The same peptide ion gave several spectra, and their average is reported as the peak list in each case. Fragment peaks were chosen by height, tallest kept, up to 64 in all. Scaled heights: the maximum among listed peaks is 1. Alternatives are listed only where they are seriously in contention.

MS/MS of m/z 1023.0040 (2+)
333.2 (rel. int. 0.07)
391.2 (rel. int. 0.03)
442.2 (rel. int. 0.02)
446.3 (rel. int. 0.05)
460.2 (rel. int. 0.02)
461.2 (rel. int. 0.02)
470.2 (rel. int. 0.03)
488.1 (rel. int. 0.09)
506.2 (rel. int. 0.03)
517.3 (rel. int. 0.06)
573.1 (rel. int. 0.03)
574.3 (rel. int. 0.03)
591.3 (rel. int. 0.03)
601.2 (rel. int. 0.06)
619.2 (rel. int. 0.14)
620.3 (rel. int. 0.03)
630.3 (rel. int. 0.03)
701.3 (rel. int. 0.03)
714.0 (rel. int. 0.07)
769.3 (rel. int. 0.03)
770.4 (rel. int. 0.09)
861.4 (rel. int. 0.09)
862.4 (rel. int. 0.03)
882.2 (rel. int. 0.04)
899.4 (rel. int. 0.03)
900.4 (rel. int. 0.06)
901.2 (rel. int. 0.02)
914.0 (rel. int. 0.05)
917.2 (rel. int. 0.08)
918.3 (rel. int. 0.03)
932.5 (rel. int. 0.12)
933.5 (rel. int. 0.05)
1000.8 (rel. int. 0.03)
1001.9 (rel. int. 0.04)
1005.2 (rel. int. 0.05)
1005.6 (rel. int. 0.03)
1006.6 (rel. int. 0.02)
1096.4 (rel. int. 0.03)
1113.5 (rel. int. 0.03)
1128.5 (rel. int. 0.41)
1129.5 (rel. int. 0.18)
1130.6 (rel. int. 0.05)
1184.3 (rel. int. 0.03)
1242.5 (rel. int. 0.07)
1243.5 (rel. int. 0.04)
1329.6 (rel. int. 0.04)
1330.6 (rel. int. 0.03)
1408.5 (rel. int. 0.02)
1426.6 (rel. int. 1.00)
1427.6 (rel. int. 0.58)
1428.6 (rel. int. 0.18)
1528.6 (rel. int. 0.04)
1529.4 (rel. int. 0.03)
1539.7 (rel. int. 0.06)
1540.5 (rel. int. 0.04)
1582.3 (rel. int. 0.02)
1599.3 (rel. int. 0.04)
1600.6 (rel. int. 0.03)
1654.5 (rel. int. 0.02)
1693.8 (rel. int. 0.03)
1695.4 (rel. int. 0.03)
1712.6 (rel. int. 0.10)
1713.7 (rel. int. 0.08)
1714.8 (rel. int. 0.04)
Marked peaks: 333.2 is y3 +ADK | 446.3 is y4 +I | 517.3 is y5 +A | 630.3 is y6 +L | 701.3 is y7 +A | 861.4 is y8 +C(+57.02) | 932.5 is y9 +A | 1128.5 is y11 +PV | 1242.5 is y12 +N | 1329.6 is y13 +S | 1426.6 is y14 +P | 714.0 is y14++ | 1539.7 is y15 +L | 770.4 is y15++ | 914.0 is y18++ +GDD | 391.2 is b4 | 506.2 is b5 +D | 619.2 is b6 +L | 917.2 is b9 +PSN | 1113.5 is b11 +PV | 1184.3 is b12 +A | 1528.6 is b15 +C(+57.02)AL | 1712.6 is b17 +AI | 1408.5 is y14-H2O | 488.1 is b5-H2O | 601.2 is b6-H2O | 899.4 is b9-H2O | 900.4 is b9-NH3 | 1096.4 is b11-NH3 | 591.3 is a6 | 620.3 is b6 13C | 862.4 is y8 13C | 918.3 is b9 13C | 933.5 is y9 13C | 1129.5 is y11 13C | 1243.5 is y12 13C | 1330.6 is y13 13C | 1427.6 is y14 13C | 1529.4 is b15 13C | 1540.5 is y15 13C | 1713.7 is b17 13C
Sequence: FAGDDLPSNPVAC(+57.02)ALAIADK
Match confidence: confident
Modifications: carbamidomethylation on C13 | Chemical formula: C89H141N23O30S | Bond coverage: 14 of 19 | Taxon: Escherichia coli

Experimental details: Source species: Escherichia coli. Fragmented using CID. Fragment tolerance: 0.5 m/z.